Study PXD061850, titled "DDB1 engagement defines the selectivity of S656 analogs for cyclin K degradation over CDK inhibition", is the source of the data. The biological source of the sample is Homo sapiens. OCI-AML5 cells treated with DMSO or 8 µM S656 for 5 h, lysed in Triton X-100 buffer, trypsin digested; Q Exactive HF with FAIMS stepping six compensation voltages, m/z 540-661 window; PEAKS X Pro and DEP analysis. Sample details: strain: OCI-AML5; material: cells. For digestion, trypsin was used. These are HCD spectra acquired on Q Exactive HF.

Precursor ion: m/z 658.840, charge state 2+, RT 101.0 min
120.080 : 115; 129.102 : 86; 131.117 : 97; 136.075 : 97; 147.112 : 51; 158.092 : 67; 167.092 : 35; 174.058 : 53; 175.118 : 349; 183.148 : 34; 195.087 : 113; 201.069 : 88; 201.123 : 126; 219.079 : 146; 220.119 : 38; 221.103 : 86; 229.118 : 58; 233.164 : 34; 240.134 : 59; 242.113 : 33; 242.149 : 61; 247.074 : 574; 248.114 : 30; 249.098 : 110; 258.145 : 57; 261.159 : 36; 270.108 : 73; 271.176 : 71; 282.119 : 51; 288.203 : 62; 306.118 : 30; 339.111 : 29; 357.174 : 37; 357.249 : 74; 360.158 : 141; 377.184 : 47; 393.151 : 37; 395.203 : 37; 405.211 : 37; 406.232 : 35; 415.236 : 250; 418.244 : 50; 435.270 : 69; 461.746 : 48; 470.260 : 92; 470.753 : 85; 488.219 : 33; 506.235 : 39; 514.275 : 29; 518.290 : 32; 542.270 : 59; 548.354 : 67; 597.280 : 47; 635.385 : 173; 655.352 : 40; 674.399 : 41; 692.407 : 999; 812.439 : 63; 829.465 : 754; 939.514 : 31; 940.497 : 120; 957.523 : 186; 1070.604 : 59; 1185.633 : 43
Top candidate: [Acetyl]-M[Oxidation]GLGAGPGQTLTR
Certainty: 40%
Next best: DMLQWDPKKR [10%]; none of these [50%]
Annotation (first sequence):
| m/z | ion |
|---|---|
| 158.092 | y(1)-17 |
| 175.118 | y(1) |
| 219.079 | a(2) |
| 242.149 | internal LGA |
| 247.074 | b(2) |
| 360.158 | b(3) |
| 406.232 | y(8)-18^2 |
| 415.236 | y(8)^2 |
| 470.260 | y(10)-18^2 |
| 470.753 | y(10)-17^2 |
| 488.219 | b(5) |
| 812.439 | y(8)-17 |
| 829.465 | y(8) |
| 939.514 | y(10)-18 |
| 940.497 | y(10)-17 |
| 957.523 | y(10) |
| 1070.604 | y(11) |